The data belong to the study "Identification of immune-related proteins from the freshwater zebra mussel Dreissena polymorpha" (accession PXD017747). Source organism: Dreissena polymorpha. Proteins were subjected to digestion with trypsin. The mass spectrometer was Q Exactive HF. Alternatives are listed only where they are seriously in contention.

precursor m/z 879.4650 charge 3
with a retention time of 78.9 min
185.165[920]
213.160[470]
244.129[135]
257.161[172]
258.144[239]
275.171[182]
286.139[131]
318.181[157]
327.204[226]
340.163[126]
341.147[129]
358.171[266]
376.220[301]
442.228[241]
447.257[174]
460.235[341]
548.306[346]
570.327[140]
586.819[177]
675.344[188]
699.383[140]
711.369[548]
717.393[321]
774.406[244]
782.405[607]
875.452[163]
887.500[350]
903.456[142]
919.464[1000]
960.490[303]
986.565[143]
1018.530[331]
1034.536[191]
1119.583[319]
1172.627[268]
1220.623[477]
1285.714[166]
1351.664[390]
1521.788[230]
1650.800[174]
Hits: {"VINDKFGIVEGLMTTVHAYTATQK": "almost certain, 99%"}
Mods: none; Molecular formula: C118H190N30O36S; Precursor error: +2.0 ppm; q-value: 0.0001; Organism: Dreissena polymorpha; Observed mass: 2635.373 Da
Fragment annotation: 275.171 [y2]; 376.220 [y3]; 447.257 [y4]; 548.306 [y5]; 711.369 [y6]; 782.405 [y7]; 919.464 [y8]; 460.235 [y8²⁺]; 1018.530 [y9]; 1119.583 [y10]; 1220.623 [y11]; 1351.664 [y12]; 1521.788 [y14]; 1650.800 [y15]; 875.452 [y16²⁺]; 960.490 [y18²⁺]; 213.160 [b2]; 327.204 [b3]; 442.228 [b4]; 570.327 [b5]; 717.393 [b6]; 774.406 [b7]; 887.500 [b8]; 986.565 [b9]; 1172.627 [b11]; 586.819 [b11²⁺]; 1285.714 [b12]; 257.161 [y2-H2O]; 258.144 [y2-NH3]; 699.383 [b6-H2O]; 185.165 [a2]; 244.129 [DK internal]; 286.139 [VEG internal]; 318.181 [FGI internal]; 358.171 [NDK internal]